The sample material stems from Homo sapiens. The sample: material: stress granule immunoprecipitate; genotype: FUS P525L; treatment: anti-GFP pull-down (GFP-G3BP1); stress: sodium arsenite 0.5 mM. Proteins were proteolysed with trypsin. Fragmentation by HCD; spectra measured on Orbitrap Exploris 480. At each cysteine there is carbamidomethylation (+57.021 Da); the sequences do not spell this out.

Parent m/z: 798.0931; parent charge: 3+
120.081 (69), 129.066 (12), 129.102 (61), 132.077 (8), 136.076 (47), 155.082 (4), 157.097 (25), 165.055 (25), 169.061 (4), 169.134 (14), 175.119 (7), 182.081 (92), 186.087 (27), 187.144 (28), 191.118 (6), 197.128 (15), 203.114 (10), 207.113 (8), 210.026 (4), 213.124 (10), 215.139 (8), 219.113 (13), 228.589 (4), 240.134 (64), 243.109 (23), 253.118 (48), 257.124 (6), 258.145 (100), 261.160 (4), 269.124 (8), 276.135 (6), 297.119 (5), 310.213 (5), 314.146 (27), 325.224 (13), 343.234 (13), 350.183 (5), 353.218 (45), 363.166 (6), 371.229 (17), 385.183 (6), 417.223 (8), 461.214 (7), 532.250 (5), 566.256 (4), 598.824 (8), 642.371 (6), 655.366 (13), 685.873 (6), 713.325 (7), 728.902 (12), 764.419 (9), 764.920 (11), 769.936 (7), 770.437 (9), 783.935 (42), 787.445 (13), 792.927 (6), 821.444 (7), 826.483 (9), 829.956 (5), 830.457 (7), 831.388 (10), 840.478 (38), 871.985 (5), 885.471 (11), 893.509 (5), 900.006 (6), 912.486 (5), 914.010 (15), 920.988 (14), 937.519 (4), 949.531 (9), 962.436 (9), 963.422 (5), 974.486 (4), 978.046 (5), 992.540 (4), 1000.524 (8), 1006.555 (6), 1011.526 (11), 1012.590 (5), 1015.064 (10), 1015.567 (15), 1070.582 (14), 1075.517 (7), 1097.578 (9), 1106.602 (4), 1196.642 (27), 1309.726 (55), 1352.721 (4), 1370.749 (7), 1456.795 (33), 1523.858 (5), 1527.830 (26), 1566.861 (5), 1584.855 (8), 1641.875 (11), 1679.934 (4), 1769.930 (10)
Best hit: GVTIPYRPKPSSSPVIFAGGQAY
ID confidence: 99%
Formula: C111H170N28O31
Monoisotopic mass: 2391.2587 Da
Share of listed intensity explained: 67%
Bonds covered: 14 of 22
Termini: one end was not made by the enzyme
Fragment ions: 120.08 imm(F); 129.07 int AG; 129.10 a2; 136.08 imm(Y); 157.10 b2; 169.13 int PV-28; 182.08 y1; 186.09 int GQ; 187.14 int TI-28; 191.12 int FA-28; 197.13 int PV; 215.14 int TI; 219.11 int FA; 240.13 b3-18; 243.11 int GGQ; 253.12 y2; 257.12 int GQA; 258.15 b3; 261.16 int IF; 276.14 int FAG; 310.21 int PVI; 314.15 int AGGQ; 343.23 a4; 353.22 b4-18; 363.17 y3-18; 371.23 b4; 417.22 int PYR; 566.26 y6; 642.37 int PYRPK; 685.87 b13^2+; 713.33 y7; 783.94 b15^2+; 787.45 b7; 840.48 b16^2+; 914.01 b17^2+; 949.53 b18^2+; 978.05 b19^2+; 1006.56 b20^2+; 1011.53 y19^2+; 1012.59 b9; 1070.58 b21^2+; 1097.58 b22-17^2+; 1196.64 precursor^2+; 1352.72 b13-18; 1370.75 b13; 1566.86 b15; 1679.93 b16